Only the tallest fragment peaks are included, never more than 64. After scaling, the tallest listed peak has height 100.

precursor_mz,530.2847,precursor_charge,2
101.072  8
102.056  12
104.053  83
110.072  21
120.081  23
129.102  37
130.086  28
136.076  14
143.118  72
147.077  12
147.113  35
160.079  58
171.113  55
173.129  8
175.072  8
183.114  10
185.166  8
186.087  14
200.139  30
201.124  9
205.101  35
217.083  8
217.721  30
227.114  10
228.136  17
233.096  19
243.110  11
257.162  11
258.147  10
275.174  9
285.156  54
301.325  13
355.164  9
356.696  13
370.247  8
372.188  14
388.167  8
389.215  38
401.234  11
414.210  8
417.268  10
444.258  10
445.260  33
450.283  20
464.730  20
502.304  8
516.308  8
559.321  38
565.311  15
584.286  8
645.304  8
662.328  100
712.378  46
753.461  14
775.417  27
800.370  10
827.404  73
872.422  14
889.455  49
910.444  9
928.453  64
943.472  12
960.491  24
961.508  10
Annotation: y1 +K at 147.113, y2 +Q at 275.174, y3 +N at 389.215, y4 +I at 502.304, y5 +G at 559.321, y6 +C at 662.328, y7 +L at 775.417, y8 +N at 889.455, y9 +A at 960.491, b2 +VA at 171.113, b3 +N at 285.156, y1-H2O at 129.102, y1-NH3 at 130.086, y2-NH3 at 258.147, y3-NH3 at 372.188, y6-NH3 at 645.304, y8-NH3 at 872.422, y9-NH3 at 943.472, a2 at 143.118, a3 at 257.162, int AN at 186.087, int NL-CO at 200.139, int NL at 228.136, int NQ at 243.110, int NLCG at 388.167, imm(Q) at 101.072
Sequence: VANLCGINQK, almost certain, 99%
Elemental formula: C44H78N14O14S | Monoisotopic mass: 1058.5543 Da | Explained intensity: 48% | Cleavages seen: 9 of 9 | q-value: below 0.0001 | Measured neutral mass: 1058.555 Da
Probably co-isolated: MTDFDRFK, 2+, precursor 530.25. Ions: b2 at 233.096, y3 at 450.283, y4 at 565.311, y5 at 712.378, y6 at 827.404, y7 at 928.453

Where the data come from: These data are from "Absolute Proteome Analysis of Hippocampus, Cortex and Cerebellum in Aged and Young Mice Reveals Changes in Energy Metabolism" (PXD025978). Sample: Mus musculus. Recorded for this sample: strain: C57BL/10J; extract: SDS lysate, MED FASP LysC and trypsin digest. Digestion: trypsin. Instrument: Q Exactive HF (fragmentation by HCD).